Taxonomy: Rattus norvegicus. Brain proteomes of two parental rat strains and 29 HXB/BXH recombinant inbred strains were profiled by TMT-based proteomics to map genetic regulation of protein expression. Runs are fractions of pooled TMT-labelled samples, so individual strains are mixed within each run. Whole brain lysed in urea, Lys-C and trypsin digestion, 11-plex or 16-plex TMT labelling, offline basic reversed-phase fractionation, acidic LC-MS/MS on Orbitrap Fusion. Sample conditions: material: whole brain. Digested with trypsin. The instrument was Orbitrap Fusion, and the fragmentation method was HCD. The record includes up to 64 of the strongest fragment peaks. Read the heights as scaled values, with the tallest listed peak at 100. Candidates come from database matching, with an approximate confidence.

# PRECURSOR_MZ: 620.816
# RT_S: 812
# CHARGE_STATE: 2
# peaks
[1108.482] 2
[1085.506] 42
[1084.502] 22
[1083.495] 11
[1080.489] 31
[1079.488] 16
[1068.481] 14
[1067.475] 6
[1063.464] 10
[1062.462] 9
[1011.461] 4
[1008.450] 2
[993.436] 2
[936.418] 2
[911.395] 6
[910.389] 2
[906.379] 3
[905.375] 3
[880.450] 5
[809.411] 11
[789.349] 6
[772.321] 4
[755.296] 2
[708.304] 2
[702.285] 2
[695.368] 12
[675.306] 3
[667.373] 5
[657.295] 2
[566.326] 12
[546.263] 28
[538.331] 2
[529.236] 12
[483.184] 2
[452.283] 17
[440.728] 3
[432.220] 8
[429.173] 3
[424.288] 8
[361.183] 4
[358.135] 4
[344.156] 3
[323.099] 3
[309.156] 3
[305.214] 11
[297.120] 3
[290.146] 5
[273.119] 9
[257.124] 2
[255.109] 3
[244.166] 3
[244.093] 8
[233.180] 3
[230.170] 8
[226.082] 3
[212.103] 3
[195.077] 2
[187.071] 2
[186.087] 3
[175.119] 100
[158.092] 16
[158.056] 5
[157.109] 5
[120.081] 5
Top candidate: [TMTpro]-FNENAADR (confident, 99%)
Modified residues: a TMTpro tag on the N-terminus | Formula: C46[13C]7H82N14[15N]2O18 | Calculated mass: 1239.6169 Da | Matched intensity: 58% | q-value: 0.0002 | Protein match: Zinc finger C2HC domain-containing protein 1A (Zc2hc1a, A0A8I6AU51) | Position in protein: 191-198 | Taxon: Rattus norvegicus
Marked peaks: imm. F at 120.081, y1-H2O at 157.109, y1-NH3 at 158.092, y1 at 175.119, internal-NA at 186.087, internal-AD at 187.071, internal-NE-H2O at 226.082, internal-NE at 244.093, internal-NAA at 257.124, y2-NH3 at 273.119, y2 at 290.146, whole tag at 305.214, y3-NH3 at 344.156, internal-NEN at 358.135, y3 at 361.183, a1 at 424.288, internal-NENA at 429.173, y4 at 432.220, b1 at 452.283, y5-NH3 at 529.236, a2 at 538.331, y5 at 546.263, b2 at 566.326, y6-H2O at 657.295, a3 at 667.373, y6 at 675.306, b3 at 695.368, y7-NH3 at 772.321, y7 at 789.349, b4 at 809.411, b5 at 880.450